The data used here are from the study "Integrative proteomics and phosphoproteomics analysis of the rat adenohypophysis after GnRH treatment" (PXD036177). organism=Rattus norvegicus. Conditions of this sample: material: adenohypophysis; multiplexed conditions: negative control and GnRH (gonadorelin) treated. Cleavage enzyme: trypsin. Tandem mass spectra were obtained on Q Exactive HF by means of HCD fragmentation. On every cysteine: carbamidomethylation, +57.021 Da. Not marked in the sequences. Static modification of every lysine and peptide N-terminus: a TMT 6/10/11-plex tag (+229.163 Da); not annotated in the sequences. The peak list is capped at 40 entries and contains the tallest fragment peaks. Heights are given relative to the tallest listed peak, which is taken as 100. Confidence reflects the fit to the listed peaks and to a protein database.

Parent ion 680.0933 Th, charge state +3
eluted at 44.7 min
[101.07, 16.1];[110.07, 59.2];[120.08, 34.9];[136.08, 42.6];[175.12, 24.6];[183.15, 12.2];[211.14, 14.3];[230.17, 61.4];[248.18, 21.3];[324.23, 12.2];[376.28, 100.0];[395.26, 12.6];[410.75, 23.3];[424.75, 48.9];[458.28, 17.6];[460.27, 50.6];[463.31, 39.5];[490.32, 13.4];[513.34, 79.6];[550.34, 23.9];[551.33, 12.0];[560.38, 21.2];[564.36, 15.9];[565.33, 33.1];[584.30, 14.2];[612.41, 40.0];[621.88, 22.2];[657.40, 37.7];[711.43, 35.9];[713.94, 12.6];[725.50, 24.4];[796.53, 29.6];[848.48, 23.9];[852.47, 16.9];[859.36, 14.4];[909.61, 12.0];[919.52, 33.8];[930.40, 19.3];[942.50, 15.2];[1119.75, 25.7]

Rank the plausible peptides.
#1 VEPVGHAPLLALVHK [very strong]

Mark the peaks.
y1+ at 376.28, y2+ at 513.34, tag ion at 230.17, H immonium at 110.07, b7++ at 460.27, b6++ at 424.75, y3+ at 612.41, b11++ at 657.40, b5+ at 711.43, b7+ at 919.52, b9++ at 565.33, y5+ at 796.53, y8+ at 1119.75, b6+ at 848.48, b10++ at 621.88, y8++ at 560.38, b2+ at 458.28, int. PL at 211.14, b12++ at 713.94, int. APLL at 395.26, int. PLL at 324.23, int. PL-CO at 183.15, y6+ at 909.61

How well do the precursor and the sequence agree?
m/z (calc) = 680.0908; error = +3.7 ppm.

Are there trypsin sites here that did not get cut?
No site was missed.

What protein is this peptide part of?
E3 ubiquitin-protein ligase TRIP12 (Trip12, F1LP64), residues 1240 to 1254.

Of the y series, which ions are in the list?
y1, y2, y3, y5, y6 and y8.